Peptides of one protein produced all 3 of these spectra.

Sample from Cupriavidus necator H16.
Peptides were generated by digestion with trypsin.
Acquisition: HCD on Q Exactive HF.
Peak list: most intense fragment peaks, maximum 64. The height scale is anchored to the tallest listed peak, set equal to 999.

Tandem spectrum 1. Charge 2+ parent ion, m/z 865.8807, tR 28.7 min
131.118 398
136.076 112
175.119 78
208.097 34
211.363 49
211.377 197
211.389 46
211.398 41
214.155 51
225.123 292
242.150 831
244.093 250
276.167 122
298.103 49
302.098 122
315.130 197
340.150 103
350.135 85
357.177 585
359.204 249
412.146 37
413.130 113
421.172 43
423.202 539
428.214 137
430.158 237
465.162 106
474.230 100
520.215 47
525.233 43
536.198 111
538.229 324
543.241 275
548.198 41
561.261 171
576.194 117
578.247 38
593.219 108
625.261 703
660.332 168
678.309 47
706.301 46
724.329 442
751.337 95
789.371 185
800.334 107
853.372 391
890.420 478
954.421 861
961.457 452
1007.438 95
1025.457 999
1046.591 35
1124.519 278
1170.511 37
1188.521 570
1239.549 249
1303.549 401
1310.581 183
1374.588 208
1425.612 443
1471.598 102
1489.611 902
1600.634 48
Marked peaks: y_1 (175.12); y_2 (276.17); y_3 (423.20); y_4 (538.23); y_5 (625.26); y_6 (724.33); y_7 (853.37); y_8 (954.42); y_9 (1025.46); y_10 (1188.52); y_11 (1303.55); y_12 (1374.59); y_13 (1489.61); b_2 (242.15); b_3 (357.18); b_4 (428.21); b_5 (543.24); b_6 (706.30); b_9 (1007.44); y_3-CH4SO (359.20); y_4-CH4SO (474.23); y_4-H2O (520.22); y_5-CH4SO (561.26); y_6-CH4SO (660.33); y_7-CH4SO (789.37); y_8-CH4SO (890.42); y_9-CH4SO (961.46); y_10-CH4SO (1124.52); y_10-H2O (1170.51); y_11-CH4SO (1239.55); y_12-CH4SO (1310.58); y_13-CH4SO (1425.61); y_13-H2O (1471.60); y_14-NH3 (1600.63); y_14-H2O²⁺ (800.33); b_2-NH3 (225.12); b_3-NH3 (340.15); b_5-H2O (525.23); a_2 (214.16); a_6 (678.31); internal-QD (244.09); internal-DAD (302.10); internal-QDA (315.13); internal-ADY (350.14); internal-ADYA (421.17); internal-QDAD (430.16); internal-DADY (465.16); imm Y (136.08)
Rank 1: IQDADYATEVSN[Deamidated]M[Oxidation]TR, probability 0.99

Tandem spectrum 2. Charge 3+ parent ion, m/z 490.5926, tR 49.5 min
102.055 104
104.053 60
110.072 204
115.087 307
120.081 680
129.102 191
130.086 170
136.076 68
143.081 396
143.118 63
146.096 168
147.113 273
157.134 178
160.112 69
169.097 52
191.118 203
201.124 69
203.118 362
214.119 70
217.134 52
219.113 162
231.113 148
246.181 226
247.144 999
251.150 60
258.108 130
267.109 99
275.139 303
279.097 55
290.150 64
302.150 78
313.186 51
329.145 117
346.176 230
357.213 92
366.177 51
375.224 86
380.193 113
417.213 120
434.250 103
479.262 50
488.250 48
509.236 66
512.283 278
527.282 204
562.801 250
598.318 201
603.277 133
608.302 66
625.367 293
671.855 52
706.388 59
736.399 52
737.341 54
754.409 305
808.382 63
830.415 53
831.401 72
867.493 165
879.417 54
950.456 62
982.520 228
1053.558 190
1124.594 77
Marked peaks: y_1 (147.11); y_2 (246.18); y_3 (375.22); y_4 (512.28); y_5 (625.37); y_5²⁺ (313.19); y_6 (754.41); y_7 (867.49); y_7²⁺ (434.25); y_8 (982.52); y_9 (1053.56); y_9²⁺ (527.28); y_10 (1124.59); y_10²⁺ (562.80); y_11²⁺ (598.32); y_12²⁺ (671.86); b_2 (275.14); b_3 (346.18); b_4 (417.21); b_5 (488.25); b_6 (603.28); y_1-H2O (129.10); y_1-NH3 (130.09); y_3-H2O (357.21); y_6-H2O (736.40); a_2 (247.14); internal-AA-CO (115.09); internal-AA (143.08); internal-FA-CO (191.12); internal-AAA (214.12); internal-FA (219.11); internal-LH (251.15); internal-AAD (258.11); internal-HE (267.11); internal-FAA (290.15); internal-AAAD (329.15); internal-HEV (366.18); internal-ELH (380.19); internal-LHEV (479.26); internal-ELHE (509.24); imm E (102.06); imm H (110.07); imm F (120.08)
Rank 1: [Delta:H(2)C(2)]-TFAAADLELHEVK, probability 0.85

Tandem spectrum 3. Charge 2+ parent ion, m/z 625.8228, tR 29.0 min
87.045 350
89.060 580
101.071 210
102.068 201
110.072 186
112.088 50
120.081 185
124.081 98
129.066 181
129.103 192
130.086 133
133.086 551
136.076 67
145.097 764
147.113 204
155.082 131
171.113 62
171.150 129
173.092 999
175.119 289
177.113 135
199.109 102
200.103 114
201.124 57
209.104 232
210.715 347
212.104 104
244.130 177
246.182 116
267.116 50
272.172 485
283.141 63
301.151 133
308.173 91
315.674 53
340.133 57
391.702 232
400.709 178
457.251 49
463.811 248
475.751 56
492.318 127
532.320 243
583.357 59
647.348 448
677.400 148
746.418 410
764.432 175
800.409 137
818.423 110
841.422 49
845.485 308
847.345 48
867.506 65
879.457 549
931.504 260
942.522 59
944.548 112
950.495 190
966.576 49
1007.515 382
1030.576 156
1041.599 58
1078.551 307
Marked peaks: y_1 (147.11); y_2 (246.18); y_4 (492.32); y_6 (677.40); y_7 (764.43); y_8 (879.46); y_9 (950.50); y_9²⁺ (475.75); y_10 (1007.52); y_11 (1078.55); b_2 (173.09); b_3 (244.13); b_4 (301.15); y_1-H2O (129.10); y_1-NH3 (130.09); y_7-H2O (746.42); b_2-H2O (155.08); b_4-H2O (283.14); a_2 (145.10); internal-AG (129.07); internal-AAG (200.10); imm Q (101.07); imm F (120.08)
Rank 1: TAAGAN[Deamidated]SGQFVVK, probability 0.99

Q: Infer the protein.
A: Flagellin (fliC, Q0JYN2).

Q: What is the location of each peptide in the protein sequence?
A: TFAAADLELHEVK (217-229), TAAGANSGQFVVK (230-242), IQDADYATEVSNMTR (394-408).

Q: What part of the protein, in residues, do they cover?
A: Residues covered: 41; residues in the protein: 435; coverage: 9%.